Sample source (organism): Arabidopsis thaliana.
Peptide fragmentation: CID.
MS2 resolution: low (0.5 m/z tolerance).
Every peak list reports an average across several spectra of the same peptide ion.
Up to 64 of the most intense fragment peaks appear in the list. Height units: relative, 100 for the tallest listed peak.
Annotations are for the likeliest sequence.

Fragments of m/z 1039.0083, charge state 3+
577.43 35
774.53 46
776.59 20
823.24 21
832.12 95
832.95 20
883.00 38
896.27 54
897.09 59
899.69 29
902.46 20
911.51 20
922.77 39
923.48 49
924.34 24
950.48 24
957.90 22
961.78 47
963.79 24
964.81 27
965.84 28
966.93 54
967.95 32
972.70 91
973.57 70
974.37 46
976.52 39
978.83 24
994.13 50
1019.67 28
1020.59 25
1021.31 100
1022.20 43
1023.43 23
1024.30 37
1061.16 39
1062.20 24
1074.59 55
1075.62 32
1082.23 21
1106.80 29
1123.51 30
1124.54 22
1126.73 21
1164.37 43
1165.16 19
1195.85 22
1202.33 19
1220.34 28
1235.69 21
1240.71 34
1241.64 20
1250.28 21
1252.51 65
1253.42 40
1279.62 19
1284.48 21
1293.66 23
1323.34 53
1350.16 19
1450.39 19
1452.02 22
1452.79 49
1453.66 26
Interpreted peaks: y_7 at 902.46, y_9 at 1074.59, y_15++ at 897.09, b_10 at 1123.51, b_11 at 1252.51, b_12 at 1323.34, b_16++ at 899.69, b_18++ at 1021.31, y_22-H2O++ at 1293.66, b_18-H3PO4++ at 972.70, y_9 13C at 1075.62, b_10 13C at 1124.54, b_11 13C at 1253.42
Peptide call: [Dimethyl]-DAPAES[Phospho]DAEEEAEDDDN[Deamidated]EGDDS[Phospho]DNESK[Dimethyl]
Confidence in the match: 45%
Alternative assignments: [Dimethyl]-DAPAES[Phospho]DAEEEAEDDDNEGDDSDN[Deamidated]ES[Phospho]K[Dimethyl] - 25%; [Dimethyl]-DAPAES[Phospho]DAEEEAEDDDNEGDDS[Phospho]DN[Deamidated]ESK[Dimethyl] - 20%
Source protein: Calreticulin-1 (CRT1, O04151)
Organism: Arabidopsis thaliana